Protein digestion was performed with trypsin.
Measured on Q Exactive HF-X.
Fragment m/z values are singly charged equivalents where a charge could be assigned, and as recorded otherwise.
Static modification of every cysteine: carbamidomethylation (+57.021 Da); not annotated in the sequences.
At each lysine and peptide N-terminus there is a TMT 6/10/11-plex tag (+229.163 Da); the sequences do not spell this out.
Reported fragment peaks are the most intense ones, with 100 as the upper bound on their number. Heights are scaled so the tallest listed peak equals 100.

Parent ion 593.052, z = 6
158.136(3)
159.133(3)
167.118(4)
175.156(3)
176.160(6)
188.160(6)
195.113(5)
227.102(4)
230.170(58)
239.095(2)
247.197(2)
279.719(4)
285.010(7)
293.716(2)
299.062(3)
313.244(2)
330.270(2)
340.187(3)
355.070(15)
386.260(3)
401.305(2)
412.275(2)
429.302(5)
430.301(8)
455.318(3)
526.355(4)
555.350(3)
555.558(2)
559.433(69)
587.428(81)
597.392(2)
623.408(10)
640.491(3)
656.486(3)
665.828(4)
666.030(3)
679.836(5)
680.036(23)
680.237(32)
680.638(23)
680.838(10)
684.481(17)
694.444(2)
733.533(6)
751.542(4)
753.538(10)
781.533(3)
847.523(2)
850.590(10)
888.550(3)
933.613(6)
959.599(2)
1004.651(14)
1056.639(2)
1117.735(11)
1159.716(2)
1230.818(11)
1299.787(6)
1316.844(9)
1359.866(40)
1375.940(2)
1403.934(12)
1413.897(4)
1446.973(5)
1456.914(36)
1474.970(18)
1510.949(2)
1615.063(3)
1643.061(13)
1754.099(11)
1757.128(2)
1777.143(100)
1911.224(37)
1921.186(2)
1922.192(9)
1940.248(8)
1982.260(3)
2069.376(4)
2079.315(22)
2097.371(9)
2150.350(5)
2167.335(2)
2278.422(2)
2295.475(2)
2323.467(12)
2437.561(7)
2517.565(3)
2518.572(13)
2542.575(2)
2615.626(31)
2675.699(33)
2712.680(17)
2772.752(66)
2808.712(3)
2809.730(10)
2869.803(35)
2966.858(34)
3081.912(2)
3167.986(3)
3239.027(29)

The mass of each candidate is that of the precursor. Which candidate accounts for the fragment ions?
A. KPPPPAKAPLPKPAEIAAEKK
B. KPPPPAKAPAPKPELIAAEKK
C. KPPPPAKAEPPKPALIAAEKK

KPPPPAKAPAPKPELIAAEKK, candidate B. How many b and y ions match? 16 for A, 23 for B and 17 for C.

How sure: near certain, 99%
Peaks accounted for: 1777.143 precursor^2 | 587.428 b1 | 559.433 a1 | 2772.752 y18 | 230.170 intact tag | 1359.866 y8 | 1911.224 y11 | 1456.914 y9 | 2869.803 y19 | 2966.858 y20 | 2675.699 y17 | 2079.315 y13 | 1474.970 b8 | 684.481 b2 | 1004.651 y5 | 1643.061 b10 | 2323.467 b14 | 1403.934 b7 | 1117.735 y6 | 1230.818 y7 | 753.538 a3 | 623.408 int. PPAK | 2097.371 b12 | 733.533 y2 | 933.613 y4 | 195.113 int. PP | 429.302 int. AK | 1446.973 a8 | 2150.350 y14 | 2069.376 a12 | 526.355 int. PAK | 167.118 int. PP-28 | 227.102 int. PE | 781.533 b3 | 340.187 int. PEL | 455.318 int. PK | 1982.260 y12 | 1615.063 a10 | 656.486 a2 | 694.444 int. PPAKA | 2295.475 a14 | 401.305 int. AK-28 | 597.392 int. PAKA | 1375.940 a7